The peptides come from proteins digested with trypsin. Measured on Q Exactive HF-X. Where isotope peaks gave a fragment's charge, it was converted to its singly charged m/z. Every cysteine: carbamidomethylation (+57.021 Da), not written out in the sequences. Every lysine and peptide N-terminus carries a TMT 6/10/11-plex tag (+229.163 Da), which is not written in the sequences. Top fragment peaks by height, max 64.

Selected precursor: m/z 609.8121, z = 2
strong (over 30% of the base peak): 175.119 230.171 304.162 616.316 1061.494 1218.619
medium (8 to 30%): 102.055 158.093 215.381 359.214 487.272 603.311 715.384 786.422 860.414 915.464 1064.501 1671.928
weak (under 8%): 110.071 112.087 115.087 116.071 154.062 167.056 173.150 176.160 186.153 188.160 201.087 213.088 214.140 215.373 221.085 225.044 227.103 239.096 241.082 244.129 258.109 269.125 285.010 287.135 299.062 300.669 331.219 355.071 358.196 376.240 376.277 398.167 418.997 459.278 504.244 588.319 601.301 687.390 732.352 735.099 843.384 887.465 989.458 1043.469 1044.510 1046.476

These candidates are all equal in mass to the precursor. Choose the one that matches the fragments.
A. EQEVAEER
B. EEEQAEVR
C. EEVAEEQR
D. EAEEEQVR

Option A: EQEVAEER. Compare the matched b and y ions: 13 for A, 4 for B, 4 for C and 4 for D.

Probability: 99%
Peak labels: 175.119 (y1) | 304.162 (y2) | 504.244 (y4) | 603.311 (y5) | 732.352 (y6) | 860.414 (y7) | 359.214 (b1) | 487.272 (b2) | 616.316 (b3) | 715.384 (b4) | 786.422 (b5) | 915.464 (b6) | 1044.510 (b7) | 158.093 (y1-NH3) | 287.135 (y2-NH3) | 843.384 (y7-NH3) | 331.219 (a1) | 459.278 (a2) | 588.319 (a3) | 687.390 (a4) | 887.465 (a6) | 601.301 (parent-NH3^2+) | 1218.619 (parent) | 201.087 (int AE) | 258.109 (int QE) | 102.055 (imm E) | 112.087 (imm R-NH3) | 230.171 (cleaved tag)